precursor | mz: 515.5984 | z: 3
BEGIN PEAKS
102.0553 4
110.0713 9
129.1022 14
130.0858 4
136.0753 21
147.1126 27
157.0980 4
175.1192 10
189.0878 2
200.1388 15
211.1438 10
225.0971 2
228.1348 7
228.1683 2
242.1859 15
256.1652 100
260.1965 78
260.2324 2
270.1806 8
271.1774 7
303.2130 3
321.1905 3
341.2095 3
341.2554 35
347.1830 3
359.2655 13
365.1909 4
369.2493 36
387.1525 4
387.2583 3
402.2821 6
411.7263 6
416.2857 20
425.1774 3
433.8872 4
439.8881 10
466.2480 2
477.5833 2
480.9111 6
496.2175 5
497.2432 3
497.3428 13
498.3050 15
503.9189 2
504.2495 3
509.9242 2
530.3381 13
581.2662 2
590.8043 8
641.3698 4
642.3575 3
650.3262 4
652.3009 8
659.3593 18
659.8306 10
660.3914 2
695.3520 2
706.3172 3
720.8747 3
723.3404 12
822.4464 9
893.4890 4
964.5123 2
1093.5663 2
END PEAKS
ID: NLHSEAAYEQVRK (confidence 99%)
PTMs: none | Formula: C66H105N21O22 | Theoretical neutral mass: 1543.7743 Da | Bond coverage: 11 of 12 | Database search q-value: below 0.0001 | Protein: UDP-N-acetylglucosamine 1-carboxyvinyltransferase (murA, B2UNJ3) | Taxon: Akkermansia muciniphila | Precursor neutral mass: 1543.773 Da
Fragment ions: E immonium (102.0553) | H immonium (110.0713) | y1-H2O (129.1022) | y1-NH3 (130.0858) | Y immonium (136.0753) | y1 (147.1126) | a2 (200.1388) | b2 (228.1348) | y2 (303.2130) | y5-H2O++ (321.1905) | b3-H2O (347.1830) | b3 (365.1909) | y3 (402.2821) | y6++ (411.7263) | internal-HSEA (425.1774) | y11+++ (439.8881) | y12+++ (477.5833) | precursor-NH3+++ (509.9242) | y4 (530.3381) | b5 (581.2662) | y10++ (590.8043) | y5-H2O (641.3698) | y5-NH3 (642.3575) | y11-H2O++ (650.3262) | b6 (652.3009) | b7-NH3 (706.3172) | b7 (723.3404) | y6 (822.4464) | y7 (893.4890) | y8 (964.5123) | y9 (1093.5663)

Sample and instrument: The sample was obtained from Akkermansia muciniphila ATCC BAA-835. The sample: strain: MucT (ATCC BAA-835); material: cells; medium: basal medium; treatment: vehicle control; time: 21 h. For digestion, trypsin was used. Note that the data were acquired on Orbitrap Exploris 480 with HCD fragmentation.